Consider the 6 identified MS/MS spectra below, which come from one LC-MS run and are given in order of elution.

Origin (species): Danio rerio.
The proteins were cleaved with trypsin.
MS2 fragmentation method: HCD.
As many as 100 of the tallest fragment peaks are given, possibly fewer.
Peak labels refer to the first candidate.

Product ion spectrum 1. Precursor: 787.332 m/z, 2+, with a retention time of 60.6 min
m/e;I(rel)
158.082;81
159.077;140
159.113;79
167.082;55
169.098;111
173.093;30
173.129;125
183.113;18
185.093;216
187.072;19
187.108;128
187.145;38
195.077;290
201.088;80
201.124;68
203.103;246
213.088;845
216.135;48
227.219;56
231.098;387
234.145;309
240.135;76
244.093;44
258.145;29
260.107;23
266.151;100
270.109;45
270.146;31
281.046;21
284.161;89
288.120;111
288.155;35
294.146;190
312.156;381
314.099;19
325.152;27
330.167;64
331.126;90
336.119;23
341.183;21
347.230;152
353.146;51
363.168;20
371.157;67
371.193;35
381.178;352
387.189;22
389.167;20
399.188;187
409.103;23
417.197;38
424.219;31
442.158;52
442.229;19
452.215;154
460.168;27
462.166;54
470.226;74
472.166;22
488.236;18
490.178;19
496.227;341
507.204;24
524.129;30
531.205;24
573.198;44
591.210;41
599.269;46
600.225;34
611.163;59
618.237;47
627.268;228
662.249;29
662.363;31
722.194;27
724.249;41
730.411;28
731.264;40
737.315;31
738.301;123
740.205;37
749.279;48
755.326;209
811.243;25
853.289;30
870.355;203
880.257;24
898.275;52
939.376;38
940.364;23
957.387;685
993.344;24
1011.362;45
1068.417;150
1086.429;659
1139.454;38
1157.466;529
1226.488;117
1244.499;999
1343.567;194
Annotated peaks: 159.077 [int. SA], 159.113 [int. VS-CO], 169.098 [int. VS-H2O], 173.093 [int. AE-CO], 173.129 [int. TV-CO], 183.113 [int. TV-H2O], 187.108 [int. VS], 201.088 [int. AE], 201.124 [int. TV], 203.103 [a2], 213.088 [b2-H2O], 216.135 [y2-H2O], 231.098 [b2], 234.145 [y2], 240.135 [int. VSA-H2O], 244.093 [int. DQ], 258.145 [int. VSA], 260.107 [int. QM], 270.109 [int. SAE-H2O], 270.146 [int. TVS-H2O], 281.046 [int. MC[+45.9877]], 288.120 [int. SAE], 288.155 [int. TVS], 312.156 [b3-H2O], 330.167 [b3], 331.126 [int. SDQ], 347.230 [y3], 387.189 [int. VSAE], 399.188 [b4-H2O], 409.103 [int. QMC[+45.9877]], 417.197 [b4], 460.168 [int. ESDQ], 462.166 [int. SDQM], 470.226 [b5-H2O], 488.236 [b5], 496.227 [y4], 524.129 [int. DQMC[+45.9877]], 599.269 [b6-H2O], 627.268 [y5], 737.315 [y6-H2O], 738.301 [y6-NH3], 755.326 [y6], 870.355 [y7], 939.376 [y8-H2O], 940.364 [y8-NH3], 957.387 [y8], 1068.417 [y9-H2O], 1086.429 [y9], 1139.454 [y10-H2O], 1157.466 [y10], 1226.488 [y11-H2O], 1244.499 [y11], 1343.567 [y12]
Putative IDs:
  ETVSAESDQMC[+45.9877]LSK [90%]

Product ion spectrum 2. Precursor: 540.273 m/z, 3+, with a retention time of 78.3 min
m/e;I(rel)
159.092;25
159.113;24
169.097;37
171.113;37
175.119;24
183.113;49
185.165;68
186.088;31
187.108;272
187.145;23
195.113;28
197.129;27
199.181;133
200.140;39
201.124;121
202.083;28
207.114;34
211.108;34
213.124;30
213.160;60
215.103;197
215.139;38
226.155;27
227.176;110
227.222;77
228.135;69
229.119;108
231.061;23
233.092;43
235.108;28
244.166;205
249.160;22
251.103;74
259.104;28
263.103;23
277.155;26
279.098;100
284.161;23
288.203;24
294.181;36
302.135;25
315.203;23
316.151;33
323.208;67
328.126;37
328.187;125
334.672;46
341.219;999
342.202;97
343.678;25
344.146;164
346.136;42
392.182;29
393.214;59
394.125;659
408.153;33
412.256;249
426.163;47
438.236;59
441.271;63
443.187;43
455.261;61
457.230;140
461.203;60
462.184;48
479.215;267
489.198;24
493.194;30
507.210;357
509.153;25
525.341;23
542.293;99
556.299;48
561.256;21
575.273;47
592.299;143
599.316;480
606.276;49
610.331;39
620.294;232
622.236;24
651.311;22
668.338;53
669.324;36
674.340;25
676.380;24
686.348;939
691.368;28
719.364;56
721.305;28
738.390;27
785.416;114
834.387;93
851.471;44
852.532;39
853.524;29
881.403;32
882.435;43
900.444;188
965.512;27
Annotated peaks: 159.113 [int. VS-CO], 169.097 [int. VS-H2O], 171.113 [y3 2+], 185.165 [int. LV-CO], 187.108 [int. VS], 195.113 [int. PP], 199.181 [int. IL-CO], 201.124 [int. DI-CO], 202.083 [int. SN], 213.160 [int. LV], 215.103 [int. VD], 226.155 [y2-H2O], 227.176 [int. IL], 228.135 [y4 2+], 229.119 [int. DI], 231.061 [int. DD], 244.166 [y2], 251.103 [a2], 259.104 [int. GSN], 279.098 [b2], 302.135 [int. DVS], 323.208 [y3-H2O], 328.187 [int. LVD], 334.672 [y7-H2O 2+], 341.219 [y3], 342.202 [int. DIL], 343.678 [y7 2+], 344.146 [int. DDI], 346.136 [int. SGSN], 393.214 [y8 2+], 394.125 [b3], 438.236 [y4-NH3], 441.271 [int. DILV], 455.261 [y4], 457.230 [int. DDIL], 479.215 [a4], 489.198 [b4-H2O], 507.210 [b4], 542.293 [y5], 592.299 [a5], 599.316 [y6], 620.294 [b5], 668.338 [y7-H2O], 669.324 [y7-NH3], 686.348 [y7], 691.368 [a6], 719.364 [b6], 785.416 [y8], 834.387 [b7], 882.435 [y9-H2O], 900.444 [y9]
Putative IDs:
  YDDILVDVSGSNPPK [99%]

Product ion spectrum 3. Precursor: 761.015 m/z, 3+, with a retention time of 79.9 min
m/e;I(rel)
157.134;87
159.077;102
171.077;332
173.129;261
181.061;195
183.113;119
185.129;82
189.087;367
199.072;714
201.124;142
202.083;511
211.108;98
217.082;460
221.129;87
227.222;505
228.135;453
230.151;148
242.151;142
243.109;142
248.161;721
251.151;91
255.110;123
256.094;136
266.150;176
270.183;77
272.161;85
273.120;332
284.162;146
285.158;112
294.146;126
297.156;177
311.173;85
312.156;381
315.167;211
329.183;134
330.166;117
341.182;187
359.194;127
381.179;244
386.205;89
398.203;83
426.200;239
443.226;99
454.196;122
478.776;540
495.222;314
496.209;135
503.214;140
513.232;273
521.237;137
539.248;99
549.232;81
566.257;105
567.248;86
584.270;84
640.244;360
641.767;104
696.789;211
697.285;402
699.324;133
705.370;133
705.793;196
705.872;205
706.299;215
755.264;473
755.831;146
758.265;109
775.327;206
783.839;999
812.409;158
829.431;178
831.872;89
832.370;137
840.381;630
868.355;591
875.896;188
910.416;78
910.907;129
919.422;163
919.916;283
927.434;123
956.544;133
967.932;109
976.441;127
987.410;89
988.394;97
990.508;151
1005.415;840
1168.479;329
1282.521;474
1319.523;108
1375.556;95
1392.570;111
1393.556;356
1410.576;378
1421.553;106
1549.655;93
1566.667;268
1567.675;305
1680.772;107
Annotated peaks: 157.134 [int. AL-CO], 159.077 [int. SA], 173.129 [int. SL-CO], 183.113 [int. SL-H2O], 185.129 [int. AL], 189.087 [a2], 199.072 [b2-H2O], 201.124 [int. SL], 202.083 [int. NS], 217.082 [b2], 228.135 [int. LN], 230.151 [y2-H2O], 242.151 [int. ALG], 243.109 [int. QN], 248.161 [y2], 251.151 [int. HL], 255.110 [int. NSA-H2O], 270.183 [int. LGV], 272.161 [int. SAL], 273.120 [int. NSA], 285.158 [int. GVQ], 297.156 [int. SLN-H2O], 312.156 [b3-H2O], 315.167 [int. SLN], 329.183 [int. SALG], 330.166 [b3], 359.194 [y3-H2O], 386.205 [int. LNSA], 426.200 [b4-H2O], 503.214 [y8 2+], 513.232 [b5-H2O], 584.270 [b6-H2O], 640.244 [y5], 641.767 [y10 2+], 696.789 [y11-H2O 2+], 697.285 [y11-NH3 2+], 705.793 [y11 2+], 706.299 [y11 2+ 13C], 755.264 [y6], 775.327 [y13-NH3 2+], 783.839 [y13 2+], 831.872 [y14-NH3 2+], 832.370 [y14-NH3 2+ 13C], 840.381 [y14 2+], 868.355 [y7], 875.896 [y15 2+], 910.416 [y16-H2O 2+], 910.907 [y16-NH3 2+], 919.422 [y16 2+], 919.916 [y16 2+ 13C], 967.932 [y17-NH3 2+], 976.441 [y17 2+], 987.410 [y8-H2O], 988.394 [y8-NH3], 1005.415 [y8], 1168.479 [y9], 1282.521 [y10], 1392.570 [y11-H2O], 1393.556 [y11-NH3], 1410.576 [y11], 1549.655 [y13-NH3], 1566.667 [y13], 1567.675 [y13 13C]
Putative IDs:
  ESLNSALGVQNYHLDC[+45.9877]NETK [90%]

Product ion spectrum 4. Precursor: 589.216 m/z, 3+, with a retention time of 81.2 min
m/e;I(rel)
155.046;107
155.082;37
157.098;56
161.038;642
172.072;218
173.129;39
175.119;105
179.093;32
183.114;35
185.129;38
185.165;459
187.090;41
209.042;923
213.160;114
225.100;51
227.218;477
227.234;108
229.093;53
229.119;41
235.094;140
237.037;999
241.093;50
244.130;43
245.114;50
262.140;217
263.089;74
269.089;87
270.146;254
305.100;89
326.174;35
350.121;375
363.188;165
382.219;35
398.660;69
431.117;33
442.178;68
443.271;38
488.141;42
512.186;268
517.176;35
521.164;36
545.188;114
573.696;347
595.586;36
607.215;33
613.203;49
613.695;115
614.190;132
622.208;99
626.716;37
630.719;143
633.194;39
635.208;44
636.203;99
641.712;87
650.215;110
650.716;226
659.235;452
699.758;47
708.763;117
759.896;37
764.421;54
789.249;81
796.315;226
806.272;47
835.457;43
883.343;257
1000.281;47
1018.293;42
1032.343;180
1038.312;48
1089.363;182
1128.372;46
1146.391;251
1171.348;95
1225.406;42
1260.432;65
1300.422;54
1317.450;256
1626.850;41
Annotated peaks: 157.098 [int. VG], 172.072 [int. GN], 185.165 [int. LV-CO], 209.042 [a2], 213.160 [int. LV], 225.100 [int. SH], 229.093 [int. GNG], 235.094 [int. C[+45.9877]L-CO], 237.037 [b2], 244.130 [y2-H2O], 245.114 [y2-NH3], 262.140 [y2], 263.089 [int. C[+45.9877]L], 350.121 [b3], 363.188 [y3], 398.660 [y6 2+], 431.117 [int. GC[+45.9877]SH], 442.178 [y7 2+], 512.186 [y4], 521.164 [int. C[+45.9877]SHF], 545.188 [y9 2+], 573.696 [y10 2+], 622.208 [y11-NH3 2+], 630.719 [y11 2+], 650.716 [y12-NH3 2+], 659.235 [y12 2+], 699.758 [y13-H2O 2+], 708.763 [y13 2+], 796.315 [y6], 883.343 [y7], 1032.343 [y8], 1089.363 [y9], 1128.372 [y10-H2O], 1146.391 [y10], 1260.432 [y11], 1300.422 [y12-NH3], 1317.450 [y12]
Putative IDs:
  SC[+45.9877]LVGNGGC[+45.9877]SHFC[+45.9877]TDK [90%]

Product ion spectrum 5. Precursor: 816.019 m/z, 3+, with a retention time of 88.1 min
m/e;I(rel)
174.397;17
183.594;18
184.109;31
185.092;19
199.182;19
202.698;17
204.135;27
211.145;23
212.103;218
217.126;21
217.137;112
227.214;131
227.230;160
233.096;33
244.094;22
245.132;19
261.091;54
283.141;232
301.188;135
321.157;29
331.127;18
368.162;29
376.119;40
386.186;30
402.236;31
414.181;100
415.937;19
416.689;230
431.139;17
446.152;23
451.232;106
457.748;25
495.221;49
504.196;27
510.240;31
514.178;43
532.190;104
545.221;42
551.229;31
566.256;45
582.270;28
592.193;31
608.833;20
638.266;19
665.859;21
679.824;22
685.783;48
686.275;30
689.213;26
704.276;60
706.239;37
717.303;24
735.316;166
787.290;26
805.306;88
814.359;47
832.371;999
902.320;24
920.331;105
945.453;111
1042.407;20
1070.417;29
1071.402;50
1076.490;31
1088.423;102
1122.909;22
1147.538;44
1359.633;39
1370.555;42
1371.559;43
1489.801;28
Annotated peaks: 184.109 [int. PN-CO], 185.092 [int. PS], 204.135 [y2], 211.145 [int. LP], 212.103 [int. PN], 217.137 [int. ML-CO], 233.096 [a2], 244.094 [int. EN], 245.132 [int. ML], 261.091 [b2], 283.141 [int. APN], 301.188 [y3], 331.127 [int. SEN], 368.162 [y7 2+], 376.119 [b3], 402.236 [y4], 414.181 [int. PNAM], 416.689 [y8 2+], 446.152 [int. DSEN], 451.232 [int. PAPNA], 532.190 [int. PPSC[+45.9877]T], 551.229 [y5], 582.270 [int. PAPNAM], 592.193 [b5], 638.266 [y6], 679.824 [y13 2+], 689.213 [b6-NH3], 706.239 [b6], 717.303 [y7-H2O], 735.316 [y7], 787.290 [b7-H2O], 805.306 [b7], 814.359 [y8-H2O], 832.371 [y8], 902.320 [b8-H2O], 920.331 [b8], 945.453 [y9], 1070.417 [b10-H2O], 1071.402 [b10-NH3], 1076.490 [y10], 1088.423 [b10], 1147.538 [y11], 1370.555 [b13], 1371.559 [b13 13C]
Putative IDs:
  MEDSENVDPAPNAMLPPSC[+45.9877]TPGK [90%]

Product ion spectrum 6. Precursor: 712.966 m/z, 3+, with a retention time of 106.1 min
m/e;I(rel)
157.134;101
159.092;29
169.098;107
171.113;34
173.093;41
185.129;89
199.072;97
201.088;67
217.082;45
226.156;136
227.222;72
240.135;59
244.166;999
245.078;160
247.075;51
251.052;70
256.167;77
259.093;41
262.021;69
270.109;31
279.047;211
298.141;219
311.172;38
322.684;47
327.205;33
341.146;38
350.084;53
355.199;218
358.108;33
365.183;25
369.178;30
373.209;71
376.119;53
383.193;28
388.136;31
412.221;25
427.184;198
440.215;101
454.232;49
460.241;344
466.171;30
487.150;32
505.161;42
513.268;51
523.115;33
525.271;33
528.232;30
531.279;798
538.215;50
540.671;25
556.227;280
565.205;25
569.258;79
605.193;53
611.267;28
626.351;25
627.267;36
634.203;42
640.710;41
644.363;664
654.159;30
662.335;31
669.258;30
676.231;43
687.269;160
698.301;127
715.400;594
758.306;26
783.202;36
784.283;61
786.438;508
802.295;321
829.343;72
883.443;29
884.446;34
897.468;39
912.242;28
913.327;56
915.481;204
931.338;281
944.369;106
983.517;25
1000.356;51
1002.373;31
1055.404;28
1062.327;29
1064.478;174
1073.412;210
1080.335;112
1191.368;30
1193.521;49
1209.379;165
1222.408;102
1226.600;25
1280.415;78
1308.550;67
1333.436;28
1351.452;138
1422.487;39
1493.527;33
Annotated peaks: 157.134 [int. AL-CO], 169.098 [int. AP], 173.093 [int. AE-CO], 185.129 [int. AL], 199.072 [int. SE-H2O], 201.088 [int. AE], 217.082 [int. SE], 226.156 [y2-H2O], 240.135 [b3], 244.166 [y2], 245.078 [int. DE], 247.075 [int. MD], 251.052 [int. EC[+45.9877]-CO], 256.167 [int. AAL], 259.093 [int. EE], 279.047 [int. EC[+45.9877]], 298.141 [int. PAE], 311.172 [b4], 322.684 [y6 2+], 327.205 [int. AALA], 350.084 [int. C[+45.9877]EA], 355.199 [y3-H2O], 358.108 [int. EMD-H2O], 369.178 [int. APAE], 373.209 [y3], 376.119 [int. EMD], 388.136 [int. EEE], 412.221 [a5], 427.184 [int. PAEE], 440.215 [b5], 460.241 [y4], 505.161 [int. EEMD], 513.268 [y5-H2O], 523.115 [int. DEC[+45.9877]E], 531.279 [y5], 556.227 [int. PAEEE], 569.258 [b6], 626.351 [y6-H2O], 644.363 [y6], 687.269 [int. PAEEEM], 698.301 [b7], 715.400 [y7], 786.438 [y8], 829.343 [b8], 897.468 [y9-H2O], 915.481 [y9], 944.369 [b9], 1055.404 [b10-H2O], 1064.478 [y10], 1073.412 [b10], 1193.521 [y11], 1222.408 [b11], 1308.550 [y12], 1333.436 [b12-H2O], 1351.452 [b12], 1422.487 [b13], 1493.527 [b14]
Putative IDs:
  AAPAEEEMDEC[+45.9877]EAALASEPK [90%]